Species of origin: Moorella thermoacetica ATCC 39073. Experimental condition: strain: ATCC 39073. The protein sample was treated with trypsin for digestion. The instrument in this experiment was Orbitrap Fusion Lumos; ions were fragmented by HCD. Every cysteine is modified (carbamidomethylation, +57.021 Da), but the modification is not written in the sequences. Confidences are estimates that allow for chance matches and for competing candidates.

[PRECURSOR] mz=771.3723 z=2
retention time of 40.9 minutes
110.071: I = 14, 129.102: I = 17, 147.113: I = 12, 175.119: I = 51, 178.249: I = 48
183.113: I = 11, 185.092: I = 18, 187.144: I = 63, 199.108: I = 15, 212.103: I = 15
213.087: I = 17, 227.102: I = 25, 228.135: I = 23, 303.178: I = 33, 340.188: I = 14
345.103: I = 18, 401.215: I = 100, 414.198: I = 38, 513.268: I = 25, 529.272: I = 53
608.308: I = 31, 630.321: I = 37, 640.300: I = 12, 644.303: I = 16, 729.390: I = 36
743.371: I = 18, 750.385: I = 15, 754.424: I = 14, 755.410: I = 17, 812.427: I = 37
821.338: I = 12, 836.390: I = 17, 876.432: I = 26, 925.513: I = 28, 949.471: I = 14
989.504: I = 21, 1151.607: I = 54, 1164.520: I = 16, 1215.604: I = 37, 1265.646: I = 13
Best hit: DPNPELM(ox)VTPEQR
Match confidence: 90%
Elemental formula: C64H104N18O24S; Theoretical neutral mass: 1540.7192 Da; Precursor error: +7.1 ppm; Backbone bonds with an ion: 9 of 12; Observed mass: 1540.730 Da; Order not shown by the fragments: D1-P2, P4-E5, P10-E11
Peak labels:
175.119 y_1
303.178 y_2
529.272 y_4
630.321 y_5
729.390 y_6
876.432 y_7
989.504 y_8
1215.604 y_10
608.308 y_10++
213.087 b_2
812.427 y_7-CH4SO
925.513 y_8-CH4SO
1151.607 y_10-CH4SO
1265.646 y_11-CH4SO
185.092 a_2
340.188 internal PEL